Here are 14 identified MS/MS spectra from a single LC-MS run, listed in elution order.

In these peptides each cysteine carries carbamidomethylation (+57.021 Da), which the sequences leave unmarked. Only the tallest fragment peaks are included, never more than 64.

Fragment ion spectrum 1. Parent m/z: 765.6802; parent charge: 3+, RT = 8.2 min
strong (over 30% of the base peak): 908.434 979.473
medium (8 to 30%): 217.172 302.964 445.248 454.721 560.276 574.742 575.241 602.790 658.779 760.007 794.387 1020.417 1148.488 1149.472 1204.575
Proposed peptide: SAAGSDHHDAAAGPAAGGPHDQAAR - highly likely, 90%
Backbone bonds with an ion: 8 of 24
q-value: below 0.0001
Peak identities: y4 = 445.248, y5 +D = 560.276, y7 +PH = 794.387, y9 +GG = 908.434, y9^2 = 454.721, y10 +A = 979.473, y13 +GPA = 1204.575, y13^2 = 602.790, b11 = 1020.417, b13 +AG = 1148.488, b13^2 = 574.742, b15^2 +PA = 658.779, parent-17^3 = 760.007, b13^2+i = 575.241

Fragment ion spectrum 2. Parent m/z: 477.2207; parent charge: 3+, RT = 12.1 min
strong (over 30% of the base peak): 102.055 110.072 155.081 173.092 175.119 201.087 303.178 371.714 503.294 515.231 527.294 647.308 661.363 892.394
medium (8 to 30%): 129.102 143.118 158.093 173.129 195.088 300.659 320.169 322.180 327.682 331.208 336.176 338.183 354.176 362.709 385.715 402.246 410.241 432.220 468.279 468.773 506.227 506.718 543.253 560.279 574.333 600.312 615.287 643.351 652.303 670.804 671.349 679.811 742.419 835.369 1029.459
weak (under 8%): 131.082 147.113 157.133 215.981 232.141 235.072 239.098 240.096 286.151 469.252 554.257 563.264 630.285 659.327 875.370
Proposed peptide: AESLHGGMSQEQR - almost certain, 99%
Backbone bonds with an ion: 11 of 12
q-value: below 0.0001
Peak identities: y1 +R = 175.119, y2 +Q = 303.178, y3 +E = 432.220, y4 +Q = 560.279, y5 +S = 647.308, y7 +GM = 835.369, y8 +G = 892.394, y9 +H = 1029.459, y9^2 = 515.231, y11^2 +SL = 615.287, y12^2 +E = 679.811, b2 +AE = 201.087, b7 = 652.303, y1-17 = 158.093, y2-17 = 286.151, y4-17 = 543.253, y5-17 = 630.285, y8-17 = 875.370, y9-18^2 = 506.227, y9-17^2 = 506.718, y10-17^2 = 563.264, y12-18^2 = 670.804, a2 = 173.092, internal HG = 195.088, internal SLH-18 = 320.169, internal SLH = 338.183, immonium E = 102.055, immonium H = 110.072

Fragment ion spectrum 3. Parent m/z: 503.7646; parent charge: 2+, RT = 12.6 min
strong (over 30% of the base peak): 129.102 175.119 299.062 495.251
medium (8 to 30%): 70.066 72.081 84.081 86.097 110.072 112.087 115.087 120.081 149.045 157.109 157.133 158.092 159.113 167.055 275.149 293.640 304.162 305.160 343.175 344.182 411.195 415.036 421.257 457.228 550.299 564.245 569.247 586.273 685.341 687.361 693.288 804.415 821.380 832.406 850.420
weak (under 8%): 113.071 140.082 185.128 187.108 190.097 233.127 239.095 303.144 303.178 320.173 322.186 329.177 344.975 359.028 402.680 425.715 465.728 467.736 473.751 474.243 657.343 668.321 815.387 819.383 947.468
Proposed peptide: RYHEVFR - almost certain, 99%
Backbone bonds with an ion: 6 of 6
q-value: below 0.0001
Peak identities: y1 +R = 175.119, y2 +F = 322.186, y3 +V = 421.257, y4 +E = 550.299, y5 +H = 687.361, y5^2 = 344.182, y6 +Y = 850.420, y6^2 = 425.715, b2 +RY = 320.173, b3 +H = 457.228, b4 +E = 586.273, b4^2 = 293.640, b5 +V = 685.341, b5^2 = 343.175, b6 +F = 832.406, y1-18 = 157.109, y1-17 = 158.092, y2-17 = 305.160, b2-17 = 303.144, b4-17 = 569.247, b5-17 = 668.321, b6-17 = 815.387, a5 = 657.343, a6 = 804.415, parent-17^2 = 495.251, immonium V = 72.081, immonium H = 110.072, immonium R-17 = 112.087, immonium F = 120.081

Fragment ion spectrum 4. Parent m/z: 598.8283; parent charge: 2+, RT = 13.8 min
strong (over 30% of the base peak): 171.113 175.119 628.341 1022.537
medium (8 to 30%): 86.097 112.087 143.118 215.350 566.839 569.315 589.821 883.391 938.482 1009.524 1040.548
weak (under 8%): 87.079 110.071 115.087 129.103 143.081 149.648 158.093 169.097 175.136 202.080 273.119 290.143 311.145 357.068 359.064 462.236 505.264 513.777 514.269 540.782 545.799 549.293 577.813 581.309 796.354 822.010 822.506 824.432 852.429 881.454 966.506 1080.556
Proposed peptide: VAAGGGRPAGLDR - highly likely, 90%
Backbone bonds with an ion: 5 of 12
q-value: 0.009
Peak identities: y1 +R = 175.119, y2 +D = 290.143, y6 = 628.341, y11^2 = 513.777, y12^2 +A = 549.293, b2 +VA = 171.113, b7 = 569.315, b12 = 1022.537, y1-17 = 158.093, y2-17 = 273.119, y8-17 = 824.432, y9-17 = 881.454, y10-17 = 938.482, y11-17 = 1009.524, y11-17^2 = 505.264, y12-17 = 1080.556, y12-17^2 = 540.782, a2 = 143.118, parent-18^2 = 589.821, internal AA-28 = 115.087, internal AA = 143.081, internal PA = 169.097, immonium L/I = 86.097, immonium R-17 = 112.087

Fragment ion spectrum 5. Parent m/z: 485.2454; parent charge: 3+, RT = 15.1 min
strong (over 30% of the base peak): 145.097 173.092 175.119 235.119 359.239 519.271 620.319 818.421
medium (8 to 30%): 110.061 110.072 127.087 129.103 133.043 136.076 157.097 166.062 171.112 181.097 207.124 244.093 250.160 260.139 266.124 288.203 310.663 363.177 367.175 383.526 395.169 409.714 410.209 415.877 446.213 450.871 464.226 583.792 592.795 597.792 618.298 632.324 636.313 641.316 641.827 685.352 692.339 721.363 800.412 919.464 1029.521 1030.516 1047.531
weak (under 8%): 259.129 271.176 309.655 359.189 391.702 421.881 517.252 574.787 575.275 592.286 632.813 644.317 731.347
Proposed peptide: ATPHQTPTTCAIR - almost certain, 99%
Backbone bonds with an ion: 11 of 12
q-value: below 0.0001
Peak identities: y1 +R = 175.119, y2 +I = 288.203, y3 +A = 359.239, y4 +C = 519.271, y4^2 = 260.139, y5 +T = 620.319, y5^2 = 310.663, y6 +T = 721.363, y7 +P = 818.421, y7^2 = 409.714, y8 +T = 919.464, y9 +Q = 1047.531, y10^2 +H = 592.795, y11^2 +P = 641.316, b2 +AT = 173.092, b6 = 636.313, y2-17 = 271.176, y7-18 = 800.412, y9-18 = 1029.521, y10-18^2 = 583.792, y11-18^2 = 632.324, y11-17^2 = 632.813, b5-18 = 517.252, b5-18^2 = 259.129, b6-18 = 618.298, b6-18^2 = 309.655, a2 = 145.097, internal PH-28 = 207.124, internal PH = 235.119, internal HQ = 266.124, internal PHQ = 363.177, internal HQT = 367.175, internal TPHQ = 464.226, immonium H = 110.072, immonium C(cam) = 133.043, y9-18+i = 1030.516

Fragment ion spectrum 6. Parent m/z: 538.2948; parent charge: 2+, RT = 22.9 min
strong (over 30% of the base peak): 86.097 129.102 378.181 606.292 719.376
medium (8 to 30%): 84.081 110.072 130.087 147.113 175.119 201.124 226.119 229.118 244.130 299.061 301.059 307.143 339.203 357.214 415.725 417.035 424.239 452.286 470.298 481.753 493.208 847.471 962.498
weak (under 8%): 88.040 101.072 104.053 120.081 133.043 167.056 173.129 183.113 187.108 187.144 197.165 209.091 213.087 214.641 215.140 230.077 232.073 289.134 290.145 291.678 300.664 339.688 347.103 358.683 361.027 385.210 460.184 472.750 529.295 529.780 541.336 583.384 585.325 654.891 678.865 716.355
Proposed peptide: IDKILDACK - almost certain, 99%
Backbone bonds with an ion: 8 of 8
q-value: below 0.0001
Peak identities: y1 +K = 147.113, y2 +C = 307.143, y3 +A = 378.181, y4 +D = 493.208, y5 +L = 606.292, y6 +I = 719.376, y7 +K = 847.471, y7^2 = 424.239, y8 +D = 962.498, y8^2 = 481.753, b2 +ID = 229.118, b3 +K = 357.214, b4 +I = 470.298, b5 +L = 583.384, y1-18 = 129.102, y1-17 = 130.087, y2-18 = 289.134, y7-17^2 = 415.725, y8-18^2 = 472.750, b3-18 = 339.203, b4-18 = 452.286, a2 = 201.124, parent-17^2 = 529.780, internal AC = 232.073, internal DK = 244.130, internal DAC = 347.103, internal LDAC = 460.184, immonium K-17 = 84.081, immonium L/I = 86.097, immonium D = 88.040, immonium C(cam) = 133.043

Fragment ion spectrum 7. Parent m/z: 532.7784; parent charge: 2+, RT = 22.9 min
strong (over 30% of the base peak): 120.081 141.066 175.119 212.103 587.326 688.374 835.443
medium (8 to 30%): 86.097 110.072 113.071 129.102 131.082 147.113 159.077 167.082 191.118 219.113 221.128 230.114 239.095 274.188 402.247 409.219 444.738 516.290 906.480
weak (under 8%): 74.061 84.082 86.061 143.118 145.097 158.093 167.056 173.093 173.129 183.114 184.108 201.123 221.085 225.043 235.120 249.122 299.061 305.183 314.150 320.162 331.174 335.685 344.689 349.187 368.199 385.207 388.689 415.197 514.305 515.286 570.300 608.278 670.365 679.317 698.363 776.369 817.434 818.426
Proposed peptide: GTAFTANQVR - almost certain, 99%
Backbone bonds with an ion: 8 of 9
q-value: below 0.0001
Peak identities: y1 +R = 175.119, y2 +V = 274.188, y3 +Q = 402.247, y4 +N = 516.290, y5 +A = 587.326, y6 +T = 688.374, y6^2 = 344.689, y7 +F = 835.443, y8 +A = 906.480, b2 +GT = 159.077, b3 +A = 230.114, y1-17 = 158.093, y5-17 = 570.300, y6-18 = 670.365, y6-18^2 = 335.685, y7-18 = 817.434, y7-18^2 = 409.219, y8-18^2 = 444.738, b2-18 = 141.066, b3-18 = 212.103, a2 = 131.082, internal TA-28 = 145.097, internal TA = 173.093, internal AF-28 = 191.118, internal AF = 219.113, internal FT-28 = 221.128, internal FT = 249.122, internal TAF = 320.162, internal TANQ = 415.197, immonium T = 74.061, immonium F = 120.081
Looks chimeric with: VTSPAGGDGFR, charge 2, m/z 532.26; its peaks: b2 = 201.123, b4 = 385.207, y6 = 608.278, y7 = 679.317, y8 = 776.369

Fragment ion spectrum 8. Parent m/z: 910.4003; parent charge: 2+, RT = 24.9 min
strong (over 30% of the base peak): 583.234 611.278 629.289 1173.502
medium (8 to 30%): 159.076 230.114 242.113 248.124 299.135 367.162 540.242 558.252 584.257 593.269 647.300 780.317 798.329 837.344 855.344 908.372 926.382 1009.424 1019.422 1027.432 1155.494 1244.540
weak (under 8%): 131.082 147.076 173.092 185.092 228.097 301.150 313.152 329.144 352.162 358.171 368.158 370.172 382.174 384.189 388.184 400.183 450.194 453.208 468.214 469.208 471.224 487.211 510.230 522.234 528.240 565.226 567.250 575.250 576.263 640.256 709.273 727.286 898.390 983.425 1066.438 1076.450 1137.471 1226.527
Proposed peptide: GTTGSTAAPGPDTDGSAGATGA - highly likely, 90%
Backbone bonds with an ion: 7 of 21
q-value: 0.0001
Peak identities: y2 +GA = 147.076, y3 +T = 248.124, y12 = 1019.422, y13 +G = 1076.450, y14 +P = 1173.502, y15 +A = 1244.540, b2 +GT = 159.076, b7 = 576.263, b8 +A = 647.300, y3-18 = 230.114, y4-18 = 301.150, y5-18 = 358.171, y14-18 = 1155.494, y15-18 = 1226.527, b3-18 = 242.113, b4-18 = 299.135, b6-18 = 487.211, b7-18 = 558.252, b8-18 = 629.289, a2 = 131.082, internal TA = 173.092, internal PGPD = 367.162, internal PGPDTD = 583.234

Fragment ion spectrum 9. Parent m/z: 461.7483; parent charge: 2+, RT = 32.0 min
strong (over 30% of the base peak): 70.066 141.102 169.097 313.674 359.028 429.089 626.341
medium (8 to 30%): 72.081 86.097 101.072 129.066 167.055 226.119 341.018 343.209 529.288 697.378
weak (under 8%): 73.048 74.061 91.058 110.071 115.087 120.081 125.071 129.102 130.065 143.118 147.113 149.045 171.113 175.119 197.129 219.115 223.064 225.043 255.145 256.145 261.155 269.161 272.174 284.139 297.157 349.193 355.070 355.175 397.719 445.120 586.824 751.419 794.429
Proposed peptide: GAPAPWAPR - almost certain, 99%
Backbone bonds with an ion: 7 of 8
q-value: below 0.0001
Peak identities: y1 +R = 175.119, y2 +P = 272.174, y3 +A = 343.209, y4 +W = 529.288, y5 +P = 626.341, y5^2 = 313.674, y6 +A = 697.378, y6^2 = 349.193, y7 +P = 794.429, y7^2 = 397.719, b2 +GA = 129.066, b3 +P = 226.119, b4 +A = 297.157, y2-17 = 255.145, a2 = 101.072, a4 = 269.161, internal AP-28 = 141.102, internal AP = 169.097, internal PW-28 = 256.145, internal PW = 284.139, internal APW = 355.175, immonium P = 70.066

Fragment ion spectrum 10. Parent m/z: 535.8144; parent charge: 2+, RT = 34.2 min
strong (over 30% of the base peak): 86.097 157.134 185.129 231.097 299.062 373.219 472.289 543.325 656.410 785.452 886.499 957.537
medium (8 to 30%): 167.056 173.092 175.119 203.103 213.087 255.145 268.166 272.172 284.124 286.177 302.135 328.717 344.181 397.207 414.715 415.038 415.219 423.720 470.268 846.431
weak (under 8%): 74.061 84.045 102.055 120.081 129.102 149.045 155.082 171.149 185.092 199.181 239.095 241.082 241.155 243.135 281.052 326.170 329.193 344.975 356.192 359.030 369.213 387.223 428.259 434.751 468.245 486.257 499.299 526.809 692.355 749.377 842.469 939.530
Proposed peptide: IATELAVTPR - almost certain, 99%
Backbone bonds with an ion: 9 of 9
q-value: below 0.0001
Peak identities: y1 +R = 175.119, y2 +P = 272.172, y3 +T = 373.219, y4 +V = 472.289, y5 +A = 543.325, y6 +L = 656.410, y7 +E = 785.452, y8 +T = 886.499, y9 +A = 957.537, b2 +IA = 185.129, b3 +T = 286.177, b4 +E = 415.219, y2-17 = 255.145, y3-17 = 356.192, y8-18^2 = 434.751, y9-18 = 939.530, y9-18^2 = 470.268, b3-18 = 268.166, b4-18 = 397.207, a2 = 157.134, a4 = 387.223, parent-18^2 = 526.809, internal AT-18 = 155.082, internal AT = 173.092, internal TE-28 = 203.103, internal TE-18 = 213.087, internal TE = 231.097, internal EL = 243.135, internal ATE-18 = 284.124, internal ATE = 302.135, internal TEL-18 = 326.170, internal TEL = 344.181, internal AVTP = 369.213, immonium T = 74.061, immonium E-18 = 84.045, immonium L/I = 86.097, immonium E = 102.055

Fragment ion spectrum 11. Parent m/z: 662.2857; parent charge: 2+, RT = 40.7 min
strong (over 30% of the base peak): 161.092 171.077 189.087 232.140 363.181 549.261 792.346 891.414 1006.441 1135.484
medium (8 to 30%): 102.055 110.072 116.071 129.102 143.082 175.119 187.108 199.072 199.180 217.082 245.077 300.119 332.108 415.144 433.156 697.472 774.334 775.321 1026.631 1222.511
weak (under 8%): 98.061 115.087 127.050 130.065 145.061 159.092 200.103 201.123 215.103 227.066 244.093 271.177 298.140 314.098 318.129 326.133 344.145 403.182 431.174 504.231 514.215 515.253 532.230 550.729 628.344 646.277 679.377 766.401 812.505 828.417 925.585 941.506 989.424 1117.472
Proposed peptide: TSEDVENWMGR - almost certain, 99%
Backbone bonds with an ion: 9 of 10
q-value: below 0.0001
Peak identities: y1 +R = 175.119, y2 +G = 232.140, y3 +M = 363.181, y4 +W = 549.261, y6 +EN = 792.346, y7 +V = 891.414, y8 +D = 1006.441, y9 +E = 1135.484, y10 +S = 1222.511, b2 +TS = 189.087, b3 +E = 318.129, b4 +D = 433.156, b5 +V = 532.230, y5-17 = 646.277, y6-18 = 774.334, y9-18 = 1117.472, b2-18 = 171.077, b3-18 = 300.119, b4-18 = 415.144, b5-18 = 514.215, a2 = 161.092, a5 = 504.231, internal DV-28 = 187.108, internal SE-18 = 199.072, internal DV = 215.103, internal SE = 217.082, internal ED-18 = 227.066, internal EN = 244.093, internal ED = 245.077, internal SED-18 = 314.098, internal EDV-18 = 326.133, internal SED = 332.108, internal EDV = 344.145, internal SEDV = 431.174, immonium E = 102.055, immonium W = 159.092

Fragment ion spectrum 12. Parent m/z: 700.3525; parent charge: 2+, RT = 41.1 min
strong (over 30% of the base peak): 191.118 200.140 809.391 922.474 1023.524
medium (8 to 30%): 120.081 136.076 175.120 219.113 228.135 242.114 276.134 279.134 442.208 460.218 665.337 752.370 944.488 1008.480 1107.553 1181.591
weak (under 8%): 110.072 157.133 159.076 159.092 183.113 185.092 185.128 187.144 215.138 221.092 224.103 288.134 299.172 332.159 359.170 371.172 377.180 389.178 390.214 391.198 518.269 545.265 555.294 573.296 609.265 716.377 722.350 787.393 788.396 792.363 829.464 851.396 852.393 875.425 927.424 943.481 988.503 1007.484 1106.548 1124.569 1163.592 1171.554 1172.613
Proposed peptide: AFGTTIGSFQNTR - almost certain, 99%
Backbone bonds with an ion: 10 of 12
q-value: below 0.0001
Peak identities: y1 +R = 175.120, y3 +NT = 390.214, y4 +Q = 518.269, y5 +F = 665.337, y6 +S = 752.370, y7 +G = 809.391, y8 +I = 922.474, y9 +T = 1023.524, y10 +T = 1124.569, y11 +G = 1181.591, b2 +AF = 219.113, b3 +G = 276.134, b4 +T = 377.180, y7-17 = 792.363, y10-17 = 1107.553, b4-18 = 359.170, b5-18 = 460.218, a2 = 191.118, internal GT = 159.076, internal TI-28 = 187.144, internal TI = 215.138, immonium F = 120.081
Looks chimeric with: NLYGVELSEM[Oxidation]AR, charge 2, m/z 699.34; its peaks: b2 = 228.135, b3 = 391.198, y5 = 609.265, y6 = 722.350, y7 = 851.396, y9 = 1007.484

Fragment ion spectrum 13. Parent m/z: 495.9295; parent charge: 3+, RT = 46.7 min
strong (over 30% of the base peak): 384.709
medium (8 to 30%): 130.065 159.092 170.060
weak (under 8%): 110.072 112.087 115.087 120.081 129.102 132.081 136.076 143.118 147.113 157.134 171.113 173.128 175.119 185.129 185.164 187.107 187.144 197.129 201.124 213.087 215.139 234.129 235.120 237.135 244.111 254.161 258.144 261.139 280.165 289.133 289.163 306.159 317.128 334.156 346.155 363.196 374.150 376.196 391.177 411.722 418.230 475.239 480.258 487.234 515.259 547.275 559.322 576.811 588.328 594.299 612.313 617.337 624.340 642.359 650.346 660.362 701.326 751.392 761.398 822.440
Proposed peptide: LPDLNATTIEAAEK - highly likely, 90% / WFGLVDPRPENR - less likely, 5%
The fragments do not clearly separate these candidates.
Backbone bonds with an ion: 6 of 13
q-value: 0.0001
Peak identities under the best match: y1 +K = 147.113, y4 +AAE = 418.230, y5 +E = 547.275, y6 +I = 660.362, y7 +T = 761.398, b6 = 624.340, y1-18 = 129.102, y2-18 = 258.144, y10-18^2 = 515.259

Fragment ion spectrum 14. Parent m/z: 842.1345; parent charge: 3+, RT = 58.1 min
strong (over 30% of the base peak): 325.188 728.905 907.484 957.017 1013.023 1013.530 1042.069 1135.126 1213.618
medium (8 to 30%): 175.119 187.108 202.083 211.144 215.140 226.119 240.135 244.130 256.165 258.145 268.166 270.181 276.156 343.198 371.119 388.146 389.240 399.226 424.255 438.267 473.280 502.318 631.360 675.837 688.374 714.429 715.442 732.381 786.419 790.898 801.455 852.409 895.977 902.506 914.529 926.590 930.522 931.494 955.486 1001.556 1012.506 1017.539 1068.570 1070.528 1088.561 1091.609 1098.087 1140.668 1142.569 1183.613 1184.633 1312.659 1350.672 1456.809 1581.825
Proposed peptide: VGVSVGLVEIDPERAASTLEIIEK - almost certain, 99%
Backbone bonds with an ion: 11 of 23
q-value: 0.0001
Peak identities: y2 +EK = 276.156, y3 +I = 389.240, y4 +I = 502.318, y5 +E = 631.360, y13 = 1456.809, y13^2 = 728.905, y14^2 +D = 786.419, y16^2 +EI = 907.484, y17^2 +V = 957.017, y19^2 +GL = 1042.069, y20^2 +V = 1091.609, y21^2 +S = 1135.126, b3 +VGV = 256.165, b4 +S = 343.198, b21^2 = 1068.570, y2-18 = 258.145, y8-18 = 914.529, b4-18 = 325.188, b5-18 = 424.255, internal VS = 187.108, internal TL = 215.140, internal GVS-18 = 226.119, internal GVS = 244.130, internal VGL = 270.181, internal GLVE = 399.226

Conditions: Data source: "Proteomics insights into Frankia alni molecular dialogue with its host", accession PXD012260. The sample analysed here came from Frankia alni ACN14a. Conditions of this sample: strain: ACN14a. The peptides come from proteins digested with trypsin. Note that the instrument was Q Exactive.